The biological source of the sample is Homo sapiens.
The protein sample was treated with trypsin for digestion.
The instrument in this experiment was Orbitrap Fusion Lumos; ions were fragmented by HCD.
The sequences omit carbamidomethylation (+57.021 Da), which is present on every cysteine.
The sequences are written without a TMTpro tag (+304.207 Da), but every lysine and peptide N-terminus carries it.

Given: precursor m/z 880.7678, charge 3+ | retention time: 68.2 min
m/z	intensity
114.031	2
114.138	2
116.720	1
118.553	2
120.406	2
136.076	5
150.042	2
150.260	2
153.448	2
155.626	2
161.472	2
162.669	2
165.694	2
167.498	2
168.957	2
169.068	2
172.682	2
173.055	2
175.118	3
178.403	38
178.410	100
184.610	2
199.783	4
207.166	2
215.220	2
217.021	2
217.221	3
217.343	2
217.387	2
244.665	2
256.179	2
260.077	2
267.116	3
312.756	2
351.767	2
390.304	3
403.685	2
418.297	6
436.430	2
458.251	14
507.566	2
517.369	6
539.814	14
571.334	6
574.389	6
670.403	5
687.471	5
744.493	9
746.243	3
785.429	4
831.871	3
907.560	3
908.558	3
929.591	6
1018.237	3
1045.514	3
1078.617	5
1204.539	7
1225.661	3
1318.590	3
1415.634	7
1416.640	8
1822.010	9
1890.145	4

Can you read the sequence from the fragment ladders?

Taking the precursor at m/z 880.7678 with its charge of 3+, we get a neutral mass of 2639.282 Da.

y-ion ladder, read starting at the C-terminus, from H2O plus a proton (19.018):
y1 175.118: +156.100 = R
y3 458.251: +283.133 = a gap (could be P + W, in either order)
y4 571.334: +113.083 = L/I
y5 670.403: +99.069 = V
y6 785.429: +115.026 = D
y? 1204.539: +419.110 = an unresolved gap
y? 1318.590: +114.051 = N
y? 1415.634: +97.044 = P
Last y ion to MH+: 1224.65 = an unresolved gap

b series, reading in from the N-terminus, initial value a proton (1.007):
b1 418.297: +417.290 = L/I with the terminal +304.21
b2 517.369: +99.072 = V
b3 574.389: +57.020 = G
b4 687.471: +113.082 = L/I
b5 744.493: +57.022 = G
b6 907.560: +163.067 = Y
b8 1078.617: +171.057 = a gap (could be G + N, in either order)
b9 1225.661: +147.044 = M(+15.99)

Result: LVGLGY[171.057]M(+15.99)PN[419.110]DVL[283.133]R, incomplete where a mass is shown. Read L as L or I.

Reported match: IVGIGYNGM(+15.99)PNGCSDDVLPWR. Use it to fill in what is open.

171.057: NG, 171.064 by calculation
419.110: GC(+57.02)SD, 419.111 by calculation
283.133: PW, 283.132 by calculation
The peptide's calculated mass is 2639.280 Da.

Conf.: 99%
Peak annotations: 458.251 y3, 744.493 b5, 1416.640 y12 iso1, 1415.634 y12, 1204.539 y10, 517.369 b2, 418.297 b1, 574.389 b3, 571.334 y4, 136.076 imm. Y, 687.471 b4, 670.403 y5, 1078.617 b8, 785.429 y6, 1225.661 b9, 1318.590 y11, 908.558 b6 iso1, 390.304 a1, 907.560 b6, 175.118 y1